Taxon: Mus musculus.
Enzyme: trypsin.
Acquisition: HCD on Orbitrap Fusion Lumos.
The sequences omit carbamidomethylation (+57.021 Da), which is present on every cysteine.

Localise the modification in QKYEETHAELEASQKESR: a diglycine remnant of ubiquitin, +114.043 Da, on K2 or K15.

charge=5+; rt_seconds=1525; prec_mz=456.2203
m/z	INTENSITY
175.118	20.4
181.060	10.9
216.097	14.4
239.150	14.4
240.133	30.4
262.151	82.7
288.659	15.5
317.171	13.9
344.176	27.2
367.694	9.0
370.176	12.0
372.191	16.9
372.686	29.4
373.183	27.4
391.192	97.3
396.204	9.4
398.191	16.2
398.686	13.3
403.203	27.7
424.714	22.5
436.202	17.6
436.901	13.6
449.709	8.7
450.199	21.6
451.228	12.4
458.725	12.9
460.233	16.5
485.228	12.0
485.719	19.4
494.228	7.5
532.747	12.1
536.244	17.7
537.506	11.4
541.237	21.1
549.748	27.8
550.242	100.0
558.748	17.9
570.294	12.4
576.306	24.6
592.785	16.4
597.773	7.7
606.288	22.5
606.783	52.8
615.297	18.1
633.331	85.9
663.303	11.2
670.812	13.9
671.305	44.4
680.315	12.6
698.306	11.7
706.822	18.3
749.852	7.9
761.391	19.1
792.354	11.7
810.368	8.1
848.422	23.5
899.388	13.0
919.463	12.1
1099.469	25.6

The modification lies on K15, hence QKYEETHAELEASQK[+114.0429]ESR. Modification at K15 explains y6^2 at 424.714, y4 at 633.331 and y6 at 848.422; modification at K2 does not.

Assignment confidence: confident, 99%
Ion assignments: 175.12 [y1], 216.10 [int(SQ)], 239.15 [b2-18], 240.13 [b2-17], 262.15 [y2], 317.17 [y4^2], 372.19 [y5-18^2], 372.69 [y5-17^2], 373.18 [y3-18], 391.19 [y3], 403.20 [b3-17], 424.71 [y6^2], 449.71 [b7-18^2], 450.20 [b7-17^2], 451.23 [y7-18^2], 460.23 [y7^2], 485.23 [b8-18^2], 485.72 [b8-17^2], 494.23 [b8^2], 549.75 [b9-18^2], 550.24 [b9-17^2], 558.75 [b9^2], 606.29 [b10-18^2], 606.78 [b10-17^2], 615.30 [b10^2], 633.33 [y4], 670.81 [b11-18^2], 671.31 [b11-17^2], 706.82 [b12-17^2], 761.39 [y5], 848.42 [y6], 899.39 [b7-17], 919.46 [y7], 1099.47 [b9-17]